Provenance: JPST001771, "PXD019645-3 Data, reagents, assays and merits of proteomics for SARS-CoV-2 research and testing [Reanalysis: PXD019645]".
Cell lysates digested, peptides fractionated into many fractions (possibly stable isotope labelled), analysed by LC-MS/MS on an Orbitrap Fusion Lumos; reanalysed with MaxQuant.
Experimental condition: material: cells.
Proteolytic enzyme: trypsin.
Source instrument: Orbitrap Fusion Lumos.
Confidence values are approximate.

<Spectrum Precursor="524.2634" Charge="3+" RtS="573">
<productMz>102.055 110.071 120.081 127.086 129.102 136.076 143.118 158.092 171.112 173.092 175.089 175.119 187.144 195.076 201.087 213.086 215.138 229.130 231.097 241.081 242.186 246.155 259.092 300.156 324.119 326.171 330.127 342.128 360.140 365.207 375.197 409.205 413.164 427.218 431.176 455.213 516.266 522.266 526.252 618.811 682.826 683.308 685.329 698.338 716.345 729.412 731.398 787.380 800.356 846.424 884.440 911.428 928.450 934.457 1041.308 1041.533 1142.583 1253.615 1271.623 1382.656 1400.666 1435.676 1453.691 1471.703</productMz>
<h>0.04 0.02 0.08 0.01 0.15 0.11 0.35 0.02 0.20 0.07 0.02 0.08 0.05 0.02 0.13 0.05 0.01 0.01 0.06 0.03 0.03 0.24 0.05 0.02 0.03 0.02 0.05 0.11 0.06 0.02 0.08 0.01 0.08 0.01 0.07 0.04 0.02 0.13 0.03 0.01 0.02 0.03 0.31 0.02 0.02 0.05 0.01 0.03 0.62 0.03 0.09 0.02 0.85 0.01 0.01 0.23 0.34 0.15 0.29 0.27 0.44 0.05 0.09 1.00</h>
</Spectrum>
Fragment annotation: y1 +R 175.119; y2 +A 246.155; y3 +E 375.197; y4 +F 522.266; y5 +Y 685.329; y6 +D 800.356; y7 +K 928.450; y8 +I 1041.533; y9 +T 1142.583; y10 +E 1271.623; y11 +E 1400.666; y12 +A 1471.703; b2 +VA 171.112; b3 +E 300.156; y1-NH3 158.092; y2-NH3 229.130; y7-NH3 911.428; y10-H2O 1253.615; y11-H2O 1382.656; y12-H2O 1453.691; a2 143.118; int(AE-CO) 173.092; int(TI-CO) 187.144; int(AE) 201.087; int(ET-H2O) 213.086; int(TI) 215.138; int(ET) 231.097; int(EE-H2O) 241.081; int(IK) 242.186; int(EE) 259.092; int(AEE) 330.127; int(EET-H2O) 342.128; int(EET) 360.140; int(AEET) 431.176; imm E 102.055; imm F 120.081; imm Y 136.076
Best candidate: VAEETIKDYFEAR - 0.99
Mods: none
Elemental formula: C70H107N17O24
Theoretical neutral mass: 1569.7675 Da
Share of listed intensity explained: 88%
Backbone bonds with an ion: 12 of 12
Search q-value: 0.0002
Measured neutral mass: 1569.768 Da
Residues the ladder does not order: none